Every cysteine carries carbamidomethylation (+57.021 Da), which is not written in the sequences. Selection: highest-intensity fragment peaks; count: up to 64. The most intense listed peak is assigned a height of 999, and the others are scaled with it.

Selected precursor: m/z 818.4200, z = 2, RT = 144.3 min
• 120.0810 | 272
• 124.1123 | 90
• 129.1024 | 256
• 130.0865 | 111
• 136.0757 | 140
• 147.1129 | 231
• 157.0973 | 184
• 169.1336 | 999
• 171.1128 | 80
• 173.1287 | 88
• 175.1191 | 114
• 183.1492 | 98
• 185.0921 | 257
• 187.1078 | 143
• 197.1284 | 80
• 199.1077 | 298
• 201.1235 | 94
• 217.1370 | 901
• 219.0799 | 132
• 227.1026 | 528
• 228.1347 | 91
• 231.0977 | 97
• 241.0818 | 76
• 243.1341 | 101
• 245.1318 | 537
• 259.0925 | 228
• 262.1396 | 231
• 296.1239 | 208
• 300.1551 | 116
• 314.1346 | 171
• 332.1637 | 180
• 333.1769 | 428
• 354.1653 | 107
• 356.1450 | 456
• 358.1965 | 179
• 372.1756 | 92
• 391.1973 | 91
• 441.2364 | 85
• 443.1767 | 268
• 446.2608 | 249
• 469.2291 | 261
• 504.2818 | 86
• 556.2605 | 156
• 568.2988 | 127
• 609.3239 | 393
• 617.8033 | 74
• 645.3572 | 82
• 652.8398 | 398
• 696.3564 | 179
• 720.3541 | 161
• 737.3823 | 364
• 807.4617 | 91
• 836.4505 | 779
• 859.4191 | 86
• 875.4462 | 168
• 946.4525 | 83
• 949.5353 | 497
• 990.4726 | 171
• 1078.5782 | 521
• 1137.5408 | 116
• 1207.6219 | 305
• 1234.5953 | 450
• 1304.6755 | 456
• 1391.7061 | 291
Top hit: LMSPEEIVQYIADK
Probability correct: 0.99
Not ruled out: n/a
Molecular formula: C73H118N16O24S; Mass error: +1.8 ppm; Intensity explained: 75%; Protein: Acyl carrier protein (ndufab1b, A0A8C4DFQ6); Residues: 138-151; Protein's organism: Dicentrarchus labrax; Observed mass: 1634.825 Da
Marked peaks:
• 120.0810 | 272 (?)
• 124.1123 | 90 (?)
• 129.1024 | 256 (y1-H2O)
• 130.0865 | 111 (y1-NH3)
• 136.0757 | 140 (immonium Y)
• 147.1129 | 231 (y1)
• 157.0973 | 184 (internal SP-CO)
• 169.1336 | 999 (?)
• 171.1128 | 80 (?)
• 173.1287 | 88 (?)
• 175.1191 | 114 (?)
• 183.1492 | 98 (?)
• 185.0921 | 257 (internal SP)
• 187.1078 | 143 (?)
• 197.1284 | 80 (?)
• 199.1077 | 298 (internal PE-CO)
• 201.1235 | 94 (?)
• 217.1370 | 901 (a2)
• 219.0799 | 132 (internal MS)
• 227.1026 | 528 (internal PE)
• 228.1347 | 91 (internal VQ)
• 231.0977 | 97 (internal EE-CO)
• 241.0818 | 76 (internal EE-H2O)
• 243.1341 | 101 (internal EI)
• 245.1318 | 537 (b2)
• 259.0925 | 228 (internal EE)
• 262.1396 | 231 (y2)
• 296.1239 | 208 (internal SPE-H2O)
• 300.1551 | 116 (internal IAD)
• 314.1346 | 171 (internal SPE)
• 332.1637 | 180 (b3)
• 333.1769 | 428 (y3)
• 354.1653 | 107 (internal EEI-H2O)
• 356.1450 | 456 (internal PEE)
• 358.1965 | 179 (?)
• 372.1756 | 92 (internal EEI)
• 391.1973 | 91 (internal VQY)
• 441.2364 | 85 (?)
• 443.1767 | 268 (internal SPEE)
• 446.2608 | 249 (y4)
• 469.2291 | 261 (internal PEEI)
• 504.2818 | 86 (internal IVQY)
• 556.2605 | 156 (?)
• 568.2988 | 127 (internal PEEIV)
• 609.3239 | 393 (y5)
• 617.8033 | 74 (?)
• 645.3572 | 82 (?)
• 652.8398 | 398 (y11++)
• 696.3564 | 179 (y12++)
• 720.3541 | 161 (y6-NH3)
• 737.3823 | 364 (y6)
• 807.4617 | 91 (?)
• 836.4505 | 779 (y7)
• 859.4191 | 86 (?)
• 875.4462 | 168 (?)
• 946.4525 | 83 (?)
• 949.5353 | 497 (y8)
• 990.4726 | 171 (?)
• 1078.5782 | 521 (y9)
• 1137.5408 | 116 (?)
• 1207.6219 | 305 (y10)
• 1234.5953 | 450 (?)
• 1304.6755 | 456 (y11)
• 1391.7061 | 291 (y12)

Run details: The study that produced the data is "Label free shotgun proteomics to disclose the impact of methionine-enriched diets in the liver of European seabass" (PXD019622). Species of origin: Dicentrarchus labrax. Recorded for this sample: material: liver; time: 85 days of feeding. Digestion: trypsin. Instrument = Q Exactive.